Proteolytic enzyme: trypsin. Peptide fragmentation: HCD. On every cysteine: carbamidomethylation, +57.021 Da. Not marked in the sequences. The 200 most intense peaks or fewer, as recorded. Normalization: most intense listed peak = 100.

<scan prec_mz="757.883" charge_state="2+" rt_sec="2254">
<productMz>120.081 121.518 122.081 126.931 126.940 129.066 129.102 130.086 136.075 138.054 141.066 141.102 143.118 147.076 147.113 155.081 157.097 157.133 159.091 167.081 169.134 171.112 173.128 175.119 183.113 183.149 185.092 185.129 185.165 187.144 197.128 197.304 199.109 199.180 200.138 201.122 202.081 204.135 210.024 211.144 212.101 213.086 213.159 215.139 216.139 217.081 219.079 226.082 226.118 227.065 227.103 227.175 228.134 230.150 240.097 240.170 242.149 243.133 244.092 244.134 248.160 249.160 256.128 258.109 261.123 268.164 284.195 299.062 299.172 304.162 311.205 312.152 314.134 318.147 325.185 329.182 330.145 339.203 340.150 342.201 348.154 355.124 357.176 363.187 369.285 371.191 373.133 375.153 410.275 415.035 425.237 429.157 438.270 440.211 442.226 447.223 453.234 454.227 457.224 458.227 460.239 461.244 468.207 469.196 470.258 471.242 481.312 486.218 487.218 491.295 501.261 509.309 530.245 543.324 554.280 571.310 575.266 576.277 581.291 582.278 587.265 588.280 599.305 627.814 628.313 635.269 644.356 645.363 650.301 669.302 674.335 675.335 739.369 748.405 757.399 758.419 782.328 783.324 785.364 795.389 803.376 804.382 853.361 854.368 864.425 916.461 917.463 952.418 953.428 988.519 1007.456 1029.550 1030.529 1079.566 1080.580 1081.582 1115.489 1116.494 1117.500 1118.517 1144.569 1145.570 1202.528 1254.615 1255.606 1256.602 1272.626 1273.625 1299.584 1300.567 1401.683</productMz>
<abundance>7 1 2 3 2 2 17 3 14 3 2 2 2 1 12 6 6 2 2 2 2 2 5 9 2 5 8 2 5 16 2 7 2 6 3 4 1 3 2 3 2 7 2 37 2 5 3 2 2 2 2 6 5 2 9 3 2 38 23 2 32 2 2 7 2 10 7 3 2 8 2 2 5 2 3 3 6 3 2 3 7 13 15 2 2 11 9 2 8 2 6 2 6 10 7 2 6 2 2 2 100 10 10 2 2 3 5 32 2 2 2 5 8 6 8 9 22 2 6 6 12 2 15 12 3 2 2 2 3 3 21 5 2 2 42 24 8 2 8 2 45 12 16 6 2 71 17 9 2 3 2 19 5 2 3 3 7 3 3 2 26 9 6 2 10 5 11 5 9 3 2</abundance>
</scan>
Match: IEQDIIEVDPDTK
Conf.: confident, 99%
Modified residues: none | Theoretical neutral mass: 1513.7512 Da | Matched intensity: 61%
Assigned peaks: y4 (460.239) | y8 (916.461) | y7 (803.376) | b2 (243.133) | a2 (215.139) | b4 (486.218) | y2 (248.160) | y10 (1144.569) | internal QD (244.092) | y5 (575.266) | y6 (674.335) | y9 (1029.550) | y8 isotope (917.463) | y1-18 (129.102) | b5 (599.305) | internal QDI (357.176) | internal EQD-18 (355.124) | y11-18(2+) (627.814) | y1 (147.113) | y7 isotope (804.382) | b3 (371.191) | y11 (1272.626) | y4 isotope (461.244) | y11-17 (1255.606) | b4-18 (468.207) | internal EQD (373.133) | a5 (571.310) | y10 isotope (1145.570) | internal EQ-18 (240.097) | y7-18 (785.364) | internal DP-28 (185.092) | y4-18 (442.226) | internal DP (213.086) | internal EQ (258.109) | internal II (227.175) | internal II-28 (199.180) | b5-18 (581.291) | b5-17 (582.278) | internal PDT (314.134) | y6 isotope (675.335) | y11 isotope (1273.625) | y11-17 isotope (1256.602) | internal DT (217.081) | y1-17 (130.086) | internal DII (342.201) | internal DIIE (471.242) | y11-18(2+) isotope (628.313) | y2-18 (230.150) | internal QDII (470.258) | y11-18 (1254.615) | y12 (1401.683) | internal VDP (312.152) | b4 isotope (487.218) | a4 (458.227) | b4-17 (469.196) | y3 (363.187) | b2 isotope (244.134)